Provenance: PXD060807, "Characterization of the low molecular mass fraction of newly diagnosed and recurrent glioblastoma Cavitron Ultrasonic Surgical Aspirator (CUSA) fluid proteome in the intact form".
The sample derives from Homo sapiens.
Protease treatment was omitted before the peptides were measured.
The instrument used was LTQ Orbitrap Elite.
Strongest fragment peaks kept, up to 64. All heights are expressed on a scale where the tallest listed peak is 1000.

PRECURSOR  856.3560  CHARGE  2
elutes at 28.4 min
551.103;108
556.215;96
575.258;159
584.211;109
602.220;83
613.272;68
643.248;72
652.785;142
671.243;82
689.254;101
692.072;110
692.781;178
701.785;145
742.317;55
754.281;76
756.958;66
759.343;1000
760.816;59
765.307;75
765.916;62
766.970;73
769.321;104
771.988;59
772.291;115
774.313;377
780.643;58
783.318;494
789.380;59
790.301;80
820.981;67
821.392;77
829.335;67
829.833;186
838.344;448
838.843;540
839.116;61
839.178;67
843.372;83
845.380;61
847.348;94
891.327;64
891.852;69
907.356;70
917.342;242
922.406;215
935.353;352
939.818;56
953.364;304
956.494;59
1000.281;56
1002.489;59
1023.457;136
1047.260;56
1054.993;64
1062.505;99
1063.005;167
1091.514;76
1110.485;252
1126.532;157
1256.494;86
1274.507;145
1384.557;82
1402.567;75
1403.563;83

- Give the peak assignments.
  y4 575.258
y6 759.343
y7 922.406
y8 1023.457
y9 1110.485
y11++ 652.785
b5 602.220
b6 689.254
b7 790.301
b8 953.364
b11 1274.507
b12 1402.567
b12++ 701.785
b13++ 783.318
y6-NH3 742.317
b5-H2O 584.211
b6-H2O 671.243
b7-H2O 772.291
b8-H2O 935.353
b11-H2O 1256.494
b12-H2O 1384.557
b12-H2O++ 692.781
b13-H2O++ 774.313
parent-H2O++ 847.348
internal PSHQY 613.272
b12 13C 1403.563

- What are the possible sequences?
  EYDGHSTYPSHQYQ (confidence 99%)

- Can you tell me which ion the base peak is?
  m/z 759.343 is labelled y6, which refers to the last 6 residues (PSHQYQ), charge 1+.

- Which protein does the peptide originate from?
  Flavin reductase (NADPH) (BLVRB, P30043), residues 193 to 206.

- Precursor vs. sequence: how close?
  Compared with the calculated m/z (856.3528), the error amounts to +3.7 ppm.

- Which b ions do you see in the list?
  b5, b6, b7, b8, b11, b12 and b13.